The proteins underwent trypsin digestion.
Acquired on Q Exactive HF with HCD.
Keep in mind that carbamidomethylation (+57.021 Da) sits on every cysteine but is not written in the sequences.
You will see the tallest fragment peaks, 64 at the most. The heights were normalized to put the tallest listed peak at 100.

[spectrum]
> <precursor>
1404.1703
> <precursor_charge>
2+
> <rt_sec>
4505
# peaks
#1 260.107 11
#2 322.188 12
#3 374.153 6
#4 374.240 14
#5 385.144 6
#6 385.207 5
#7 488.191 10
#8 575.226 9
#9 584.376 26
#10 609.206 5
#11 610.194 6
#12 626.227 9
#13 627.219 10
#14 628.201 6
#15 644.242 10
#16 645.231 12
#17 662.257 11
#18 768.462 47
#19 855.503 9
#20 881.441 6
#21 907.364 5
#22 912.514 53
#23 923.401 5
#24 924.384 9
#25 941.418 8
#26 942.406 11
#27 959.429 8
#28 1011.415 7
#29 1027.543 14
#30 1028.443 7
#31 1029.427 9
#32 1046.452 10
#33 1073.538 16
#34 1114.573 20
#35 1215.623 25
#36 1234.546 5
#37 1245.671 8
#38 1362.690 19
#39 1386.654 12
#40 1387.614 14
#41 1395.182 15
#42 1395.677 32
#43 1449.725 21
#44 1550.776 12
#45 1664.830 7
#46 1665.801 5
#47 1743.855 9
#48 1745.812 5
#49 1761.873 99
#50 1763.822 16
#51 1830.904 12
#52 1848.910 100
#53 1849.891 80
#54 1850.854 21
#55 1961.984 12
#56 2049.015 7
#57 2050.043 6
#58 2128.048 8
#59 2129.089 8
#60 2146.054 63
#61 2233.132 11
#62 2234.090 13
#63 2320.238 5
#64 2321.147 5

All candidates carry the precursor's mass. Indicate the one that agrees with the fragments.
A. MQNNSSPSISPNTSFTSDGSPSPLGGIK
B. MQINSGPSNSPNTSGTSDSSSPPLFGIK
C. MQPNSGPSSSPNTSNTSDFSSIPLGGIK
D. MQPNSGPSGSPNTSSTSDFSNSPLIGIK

(A)
b and y ion matches: 26 for A, 2 for B, 3 for C and 1 for D.

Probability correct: 0.99
Fragment ions: 260.107 is b2, 374.153 is b3, 374.240 is y4, 385.207 is int SPSI, 488.191 is b4, 575.226 is b5, 584.376 is y6, 644.242 is b6-H2O, 645.231 is b6-NH3, 662.257 is b6, 768.462 is y8, 855.503 is y9, 881.441 is y18++, 912.514 is y10, 941.418 is b9-H2O, 942.406 is b9-NH3, 959.429 is b9, 1027.543 is y11, 1028.443 is b10-H2O, 1029.427 is b10-NH3, 1046.452 is b10, 1073.538 is y22++, 1114.573 is y12, 1215.623 is y13, 1362.690 is y14, 1449.725 is y15, 1550.776 is y16, 1664.830 is y17, 1743.855 is y18-H2O, 1761.873 is y18, 1830.904 is y19-H2O, 1848.910 is y19, 1961.984 is y20, 2049.015 is y21, 2128.048 is y22-H2O, 2146.054 is y22